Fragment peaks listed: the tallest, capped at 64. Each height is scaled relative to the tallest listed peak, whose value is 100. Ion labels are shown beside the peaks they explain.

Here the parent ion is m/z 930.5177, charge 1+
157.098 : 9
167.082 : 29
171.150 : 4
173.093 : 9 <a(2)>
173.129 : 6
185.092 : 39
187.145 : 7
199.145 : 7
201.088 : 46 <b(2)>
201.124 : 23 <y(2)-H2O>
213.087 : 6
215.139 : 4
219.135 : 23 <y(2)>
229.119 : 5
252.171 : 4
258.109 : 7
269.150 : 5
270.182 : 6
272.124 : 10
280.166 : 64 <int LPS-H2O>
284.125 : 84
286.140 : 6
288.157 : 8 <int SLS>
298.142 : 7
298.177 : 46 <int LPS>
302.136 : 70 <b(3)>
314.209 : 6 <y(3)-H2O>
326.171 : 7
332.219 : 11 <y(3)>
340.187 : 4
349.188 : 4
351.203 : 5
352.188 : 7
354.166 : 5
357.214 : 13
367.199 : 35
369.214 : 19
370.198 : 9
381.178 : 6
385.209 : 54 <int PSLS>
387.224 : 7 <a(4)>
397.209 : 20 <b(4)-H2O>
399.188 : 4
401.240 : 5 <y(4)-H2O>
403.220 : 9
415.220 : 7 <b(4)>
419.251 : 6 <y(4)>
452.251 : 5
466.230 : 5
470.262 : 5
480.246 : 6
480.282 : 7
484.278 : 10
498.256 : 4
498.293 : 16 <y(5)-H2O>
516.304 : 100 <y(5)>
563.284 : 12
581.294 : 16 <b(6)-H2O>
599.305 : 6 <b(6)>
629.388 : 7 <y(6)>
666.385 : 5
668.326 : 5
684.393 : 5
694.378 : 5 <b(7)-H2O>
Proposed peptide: AETLPSLSI (confidence 99%)
Modified residues: none
Theoretical neutral mass: 929.5070 Da
Cleavages seen: 6 of 8
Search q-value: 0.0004
Observed mass: 929.510 Da

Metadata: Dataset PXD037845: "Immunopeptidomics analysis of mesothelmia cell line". The biological source of the sample is Homo sapiens. Keep in mind that nobody digested this sample with a protease before measuring it. Spectra were acquired on Orbitrap Fusion.